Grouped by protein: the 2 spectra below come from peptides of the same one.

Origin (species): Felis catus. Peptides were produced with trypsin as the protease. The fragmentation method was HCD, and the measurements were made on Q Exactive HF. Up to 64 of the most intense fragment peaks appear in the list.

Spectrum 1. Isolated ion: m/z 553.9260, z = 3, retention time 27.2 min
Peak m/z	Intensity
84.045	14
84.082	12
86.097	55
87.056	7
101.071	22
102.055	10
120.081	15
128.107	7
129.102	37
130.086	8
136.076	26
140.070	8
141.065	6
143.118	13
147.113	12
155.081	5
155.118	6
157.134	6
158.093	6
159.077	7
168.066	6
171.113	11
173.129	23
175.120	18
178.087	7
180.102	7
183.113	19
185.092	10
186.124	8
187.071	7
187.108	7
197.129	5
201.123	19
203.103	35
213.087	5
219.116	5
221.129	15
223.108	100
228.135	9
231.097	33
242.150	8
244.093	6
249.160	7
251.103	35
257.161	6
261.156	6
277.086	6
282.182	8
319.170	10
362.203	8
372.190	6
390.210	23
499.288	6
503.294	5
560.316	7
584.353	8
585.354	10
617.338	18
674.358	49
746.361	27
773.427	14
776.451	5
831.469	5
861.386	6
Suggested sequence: SYVSSSEM[Oxidation]VGGGLASGR, secure, 99%
Labelled peaks:
ion	m/z
imm. E-H2O	84.045
imm. L/I	86.097
imm. E	102.055
imm. Y	136.076
y1-NH3	158.093
y1	175.120
a2	223.108
GGL internal	228.135
GLA internal	242.150
b2	251.103
y3	319.170
y4	390.210
y5	503.294
y6	560.316
y7	617.338
y8	674.358
y9	773.427

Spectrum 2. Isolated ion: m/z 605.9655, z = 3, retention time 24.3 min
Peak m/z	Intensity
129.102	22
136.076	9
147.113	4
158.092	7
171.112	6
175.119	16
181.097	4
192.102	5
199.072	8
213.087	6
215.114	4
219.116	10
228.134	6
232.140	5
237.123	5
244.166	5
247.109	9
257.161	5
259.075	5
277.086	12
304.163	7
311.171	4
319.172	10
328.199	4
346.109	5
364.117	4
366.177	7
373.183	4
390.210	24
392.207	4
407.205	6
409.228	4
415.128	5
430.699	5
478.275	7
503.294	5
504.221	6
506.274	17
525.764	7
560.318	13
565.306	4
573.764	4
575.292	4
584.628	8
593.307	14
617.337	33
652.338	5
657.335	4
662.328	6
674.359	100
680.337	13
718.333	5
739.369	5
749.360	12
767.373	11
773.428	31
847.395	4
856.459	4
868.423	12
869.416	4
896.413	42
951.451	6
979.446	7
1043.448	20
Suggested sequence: RSYVSSSEM[Oxidation]VGGGLASGR, secure, 99%
Labelled peaks:
ion	m/z
imm. Y	136.076
y1-NH3	158.092
GL internal	171.112
y1	175.119
y2-NH3	215.114
M[Oxidation]V-CO internal	219.116
GGL internal	228.134
y2	232.140
M[Oxidation]V internal	247.109
EM[Oxidation]-H2O internal	259.075
EM[Oxidation] internal	277.086
y3	319.172
SEM[Oxidation]-H2O internal	346.109
SEM[Oxidation] internal	364.117
y4-NH3	373.183
y4	390.210
b3	407.205
a4	478.275
y5	503.294
b4	506.274
y6	560.318
a5	565.306
b5-H2O	575.292
parent-CH4SO+++	584.628
b5	593.307
y7	617.337
a6	652.338
y8-NH3	657.335
b6-H2O	662.328
y8	674.359
b6	680.337
b15++	749.360
b7	767.373
y9	773.428
a8	868.423
b8	896.413
b9-CH4SO	979.446
b9	1043.448

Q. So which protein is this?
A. Glial fibrillary acidic protein (GFAP, A0ABI7WV05).

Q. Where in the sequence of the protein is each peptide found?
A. RSYVSSSEMVGGGLASGR (12-29), SYVSSSEMVGGGLASGR (13-29).

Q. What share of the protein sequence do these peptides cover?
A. Residues covered: 18; residues in the protein: 472; coverage: 4%.